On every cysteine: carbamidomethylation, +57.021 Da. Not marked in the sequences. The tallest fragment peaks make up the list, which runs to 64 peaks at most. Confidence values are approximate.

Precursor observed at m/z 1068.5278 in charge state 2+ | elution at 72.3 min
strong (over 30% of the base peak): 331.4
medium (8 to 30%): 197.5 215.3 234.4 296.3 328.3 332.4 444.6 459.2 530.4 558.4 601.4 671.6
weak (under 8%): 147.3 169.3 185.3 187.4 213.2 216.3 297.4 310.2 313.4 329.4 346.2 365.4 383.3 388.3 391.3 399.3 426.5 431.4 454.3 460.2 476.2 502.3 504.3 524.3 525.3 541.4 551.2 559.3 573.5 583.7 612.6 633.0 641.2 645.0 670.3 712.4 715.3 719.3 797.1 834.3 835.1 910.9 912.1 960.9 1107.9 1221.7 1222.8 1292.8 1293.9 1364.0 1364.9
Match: LTVPDDMAANCIYLNIPSK with an M+1 precursor [likely, 80%]; or LTVPDDMAAN[Deamidated]CIYLNIPSK [unlikely, 5%]
A deamidated peptide is hard to tell from a heavier isotope of the unmodified one.
From protein: N(G),N(G)-dimethylarginine dimethylaminohydrolase 1 (Ddah1, Q9CWS0); Protein positions: 212-230; Taxon: Mus musculus; Precursor neutral mass: 2135.041 Da (M+1 peak)
Fragment matches (best match): 147.3 is y1; 234.4 is y2; 331.4 is y3; 444.6 is y4; 558.4 is y5; 671.6 is y6; 1107.9 is y9; 1221.7 is y10; 1292.8 is y11; 1364.0 is y12; 215.3 is b2; 313.4 is y3-H2O; 426.5 is y4-H2O; 541.4 is y5-NH3; 197.5 is b2-H2O; 296.3 is b3-H2O; 187.4 is a2; 383.3 is a4; 559.3 is y5+i; 1222.8 is y10+i; 1293.9 is y11+i; 1364.9 is y12+i

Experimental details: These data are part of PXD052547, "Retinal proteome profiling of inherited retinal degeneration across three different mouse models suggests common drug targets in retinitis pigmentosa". Organism: Mus musculus. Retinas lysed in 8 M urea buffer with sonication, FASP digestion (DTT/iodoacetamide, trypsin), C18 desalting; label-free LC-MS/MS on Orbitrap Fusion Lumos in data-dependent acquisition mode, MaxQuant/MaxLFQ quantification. Sample details: material: retina; genotype: RhoP23H/WT heterozygous; health: retinitis pigmentosa model (autosomal dominant). Protein digestion was performed with trypsin. How were the spectra acquired? On Orbitrap Fusion Lumos, using HCD. The fragment scans are low resolution (about ±0.5 m/z).